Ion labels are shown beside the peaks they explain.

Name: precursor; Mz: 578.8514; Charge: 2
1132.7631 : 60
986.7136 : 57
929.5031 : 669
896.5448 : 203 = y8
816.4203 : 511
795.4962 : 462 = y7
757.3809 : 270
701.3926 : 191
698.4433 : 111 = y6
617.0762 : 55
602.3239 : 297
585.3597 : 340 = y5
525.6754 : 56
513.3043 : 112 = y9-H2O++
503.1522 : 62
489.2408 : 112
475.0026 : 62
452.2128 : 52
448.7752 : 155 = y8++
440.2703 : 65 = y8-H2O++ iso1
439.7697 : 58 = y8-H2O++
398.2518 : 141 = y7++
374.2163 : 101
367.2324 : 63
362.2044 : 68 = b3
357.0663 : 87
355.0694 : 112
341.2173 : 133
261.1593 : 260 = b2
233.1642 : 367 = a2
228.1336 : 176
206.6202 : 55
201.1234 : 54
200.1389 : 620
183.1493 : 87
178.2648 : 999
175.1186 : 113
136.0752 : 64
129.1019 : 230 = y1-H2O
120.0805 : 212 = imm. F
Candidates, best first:
1) LFTPLPEIVK - 0.90
Modified residues: none
Bond coverage: 4 of 9
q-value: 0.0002
Measured neutral mass: 1155.688 Da
Order taken from the database: L1-F2, P6-K10

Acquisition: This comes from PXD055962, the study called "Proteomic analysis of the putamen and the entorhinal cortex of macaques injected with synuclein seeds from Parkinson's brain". Protein cleavage by trypsin. These are HCD spectra acquired on Orbitrap Fusion Lumos.